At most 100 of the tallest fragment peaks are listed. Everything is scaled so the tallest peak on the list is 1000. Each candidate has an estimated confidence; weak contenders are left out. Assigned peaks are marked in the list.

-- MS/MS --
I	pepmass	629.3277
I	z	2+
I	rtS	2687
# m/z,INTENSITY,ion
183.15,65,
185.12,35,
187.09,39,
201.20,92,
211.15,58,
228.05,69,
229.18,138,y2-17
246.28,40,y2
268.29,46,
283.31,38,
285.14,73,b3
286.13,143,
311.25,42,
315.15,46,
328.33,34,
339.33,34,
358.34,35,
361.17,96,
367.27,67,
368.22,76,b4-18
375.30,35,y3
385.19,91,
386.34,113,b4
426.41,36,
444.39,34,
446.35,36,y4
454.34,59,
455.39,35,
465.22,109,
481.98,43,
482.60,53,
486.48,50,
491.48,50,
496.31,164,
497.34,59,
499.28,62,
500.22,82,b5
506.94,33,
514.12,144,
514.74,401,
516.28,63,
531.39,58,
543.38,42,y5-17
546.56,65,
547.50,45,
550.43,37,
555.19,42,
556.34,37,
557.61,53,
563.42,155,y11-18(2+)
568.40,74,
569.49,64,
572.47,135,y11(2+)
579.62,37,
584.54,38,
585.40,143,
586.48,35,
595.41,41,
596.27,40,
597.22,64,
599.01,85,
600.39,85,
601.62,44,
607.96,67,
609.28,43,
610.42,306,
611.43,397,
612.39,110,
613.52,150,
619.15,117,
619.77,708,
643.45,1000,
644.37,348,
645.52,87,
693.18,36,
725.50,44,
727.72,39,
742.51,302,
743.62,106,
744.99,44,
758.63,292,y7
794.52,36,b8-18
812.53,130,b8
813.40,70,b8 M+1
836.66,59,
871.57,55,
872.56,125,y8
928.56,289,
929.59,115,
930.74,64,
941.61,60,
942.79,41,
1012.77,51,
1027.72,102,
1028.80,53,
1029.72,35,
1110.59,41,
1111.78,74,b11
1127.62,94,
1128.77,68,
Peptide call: (carb)-ALGTNPTNAEVK (probable, 90%)
Mods: carbamylation on the N-terminus; Calculated monoisotopic mass: 1256.6361 Da; Precursor error: +3.8 ppm; Intensity explained: 16%; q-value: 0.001; From protein: Myosin light chain 1/3, skeletal muscle isoform (Myl1, P05977); Protein positions: 75-86; Organism: Mus musculus

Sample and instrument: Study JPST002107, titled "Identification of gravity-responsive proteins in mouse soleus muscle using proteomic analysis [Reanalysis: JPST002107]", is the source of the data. Source species: Mus musculus. Digestion of the proteins employed trypsin. The spectra come from LTQ Orbitrap Elite, and fragmentation was by CID. The fragment scans are low resolution (about ±0.5 m/z).